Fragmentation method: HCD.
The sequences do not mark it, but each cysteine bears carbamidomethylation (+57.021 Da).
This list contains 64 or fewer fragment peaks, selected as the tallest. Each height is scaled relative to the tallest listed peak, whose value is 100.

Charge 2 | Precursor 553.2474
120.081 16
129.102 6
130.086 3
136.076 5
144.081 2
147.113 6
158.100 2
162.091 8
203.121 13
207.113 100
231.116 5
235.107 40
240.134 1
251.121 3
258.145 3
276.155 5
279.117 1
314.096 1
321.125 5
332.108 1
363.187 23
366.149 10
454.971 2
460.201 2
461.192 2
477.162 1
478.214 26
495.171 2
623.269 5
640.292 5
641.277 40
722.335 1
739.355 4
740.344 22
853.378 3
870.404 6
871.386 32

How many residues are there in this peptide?
Its length is 9 residues.

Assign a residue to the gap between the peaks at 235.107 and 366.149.
A residue mass of 131.040, that of methionine (M), matches the observed gap of 131.042.

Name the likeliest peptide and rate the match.
SFMVYN(+0.98)SEK - near certain, 99%

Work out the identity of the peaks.
120.08 imm. F
129.10 y1-H2O
130.09 y1-NH3
136.08 imm. Y
147.11 y1
203.12 internal-MV-CO
207.11 a2
231.12 internal-MV
235.11 b2
251.12 internal-FM-CO
258.15 y2-H2O
276.16 y2
279.12 internal-FM
314.10 internal-N(+0.98)SE-H2O
332.11 internal-N(+0.98)SE
363.19 y3
366.15 b3
460.20 y4-H2O
461.19 y4-NH3
478.21 y4
495.17 internal-YN(+0.98)SE
623.27 y5-H2O
641.28 y5
722.34 y6-H2O
740.34 y6
853.38 y7-H2O
871.39 y7

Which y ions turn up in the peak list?
y1, y2, y3, y4, y5, y6 and y7.

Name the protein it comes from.
N(4)-(beta-N-acetylglucosaminyl)-L-asparaginase (AGA, P20933), residues 327 to 335.

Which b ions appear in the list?
b2 and b3.